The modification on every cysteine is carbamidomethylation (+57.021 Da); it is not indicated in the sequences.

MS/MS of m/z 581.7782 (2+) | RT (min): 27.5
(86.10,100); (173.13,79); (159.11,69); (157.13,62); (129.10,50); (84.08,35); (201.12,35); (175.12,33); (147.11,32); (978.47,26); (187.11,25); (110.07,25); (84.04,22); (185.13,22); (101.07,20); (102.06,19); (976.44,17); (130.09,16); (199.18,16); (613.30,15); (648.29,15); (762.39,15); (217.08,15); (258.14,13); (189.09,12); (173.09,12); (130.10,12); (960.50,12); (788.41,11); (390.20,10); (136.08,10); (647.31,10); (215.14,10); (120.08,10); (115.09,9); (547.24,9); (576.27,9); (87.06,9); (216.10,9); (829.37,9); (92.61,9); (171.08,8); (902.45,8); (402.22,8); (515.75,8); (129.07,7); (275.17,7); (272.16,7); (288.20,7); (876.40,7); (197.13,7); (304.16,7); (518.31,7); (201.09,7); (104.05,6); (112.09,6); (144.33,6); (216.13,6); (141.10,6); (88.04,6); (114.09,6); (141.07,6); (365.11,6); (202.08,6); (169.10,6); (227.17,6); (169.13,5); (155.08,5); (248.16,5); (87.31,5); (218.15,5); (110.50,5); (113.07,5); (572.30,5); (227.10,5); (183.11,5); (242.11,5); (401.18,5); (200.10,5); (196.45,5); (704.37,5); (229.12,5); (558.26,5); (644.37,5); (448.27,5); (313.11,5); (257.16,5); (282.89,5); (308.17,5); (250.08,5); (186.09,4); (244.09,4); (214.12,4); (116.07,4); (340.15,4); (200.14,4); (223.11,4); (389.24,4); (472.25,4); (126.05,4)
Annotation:
147.11 y1
275.17 y2
390.20 y3
576.27 y4
647.31 y5
976.44 y8
187.11 b2
129.10 y1-H2O
130.09 y1-NH3
257.16 y2-H2O
258.14 y2-NH3
169.10 b2-H2O
159.11 a2
84.04 Imm-Q-NH3
84.08 Imm-K-NH3
87.06 Imm-N
88.04 Imm-D
101.07 Imm-Q
Candidate: SVSNQAWDQK
Conf.: 99%
Elemental formula: C49H75N15O18 | Calculated monoisotopic mass: 1161.5415 Da | Error: +0.3 ppm | Explained intensity: 28% | Bonds covered: 6 of 9 | Taxon: Sparus aurata | Observed mass: 1161.542 Da

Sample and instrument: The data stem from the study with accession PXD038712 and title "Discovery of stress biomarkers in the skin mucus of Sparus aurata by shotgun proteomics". Species of origin: Sparus aurata. Proteolysis was carried out with trypsin. The peptides were measured on Q Exactive.